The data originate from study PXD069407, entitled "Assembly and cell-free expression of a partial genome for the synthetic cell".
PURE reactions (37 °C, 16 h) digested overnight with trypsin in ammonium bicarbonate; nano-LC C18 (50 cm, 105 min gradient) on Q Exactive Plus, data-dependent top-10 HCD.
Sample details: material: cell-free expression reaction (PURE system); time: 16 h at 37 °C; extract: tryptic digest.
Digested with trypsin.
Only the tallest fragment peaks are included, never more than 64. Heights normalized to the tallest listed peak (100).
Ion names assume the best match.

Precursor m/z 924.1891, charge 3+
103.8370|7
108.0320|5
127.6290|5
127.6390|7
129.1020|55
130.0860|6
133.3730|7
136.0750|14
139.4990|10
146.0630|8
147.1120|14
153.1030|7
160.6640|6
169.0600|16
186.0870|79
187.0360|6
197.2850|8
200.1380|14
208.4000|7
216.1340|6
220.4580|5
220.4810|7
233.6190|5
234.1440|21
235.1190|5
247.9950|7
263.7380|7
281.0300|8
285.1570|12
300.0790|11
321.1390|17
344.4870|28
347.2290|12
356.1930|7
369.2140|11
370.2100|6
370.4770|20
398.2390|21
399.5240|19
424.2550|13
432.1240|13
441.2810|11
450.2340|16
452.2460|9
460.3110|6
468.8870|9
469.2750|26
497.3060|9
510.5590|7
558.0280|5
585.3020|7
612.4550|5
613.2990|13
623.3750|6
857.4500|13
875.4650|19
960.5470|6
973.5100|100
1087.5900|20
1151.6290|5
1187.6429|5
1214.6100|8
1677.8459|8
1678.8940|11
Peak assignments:
186.0870: b2
129.1020: y1-H2O
469.2750: b5
234.1440: y2
398.2390: b4
1087.5900: y19^2+
169.0600: b2-NH3
147.1120: y1
136.0750: Imm-Y
285.1570: b3
347.2290: y3
441.2810: a5
369.2140: int. PGTI
452.2460: b5-NH3
497.3060: int. PGTIK
130.0860: y1-NH3
216.1340: y2-H2O
623.3750: y5
460.3110: y4
960.5470: b18^2+
1151.6290: y20^2+
What it could be: {"GQVLAKPGTIKPHTKFESEVYILSK": "almost certain, 99%"}
Modified residues: none | Bond coverage: 11 of 24 | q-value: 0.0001 | From protein: Elongation factor Tu (tufA, P0A6N3) | Location: 290-314 | Precursor neutral mass: 2769.545 Da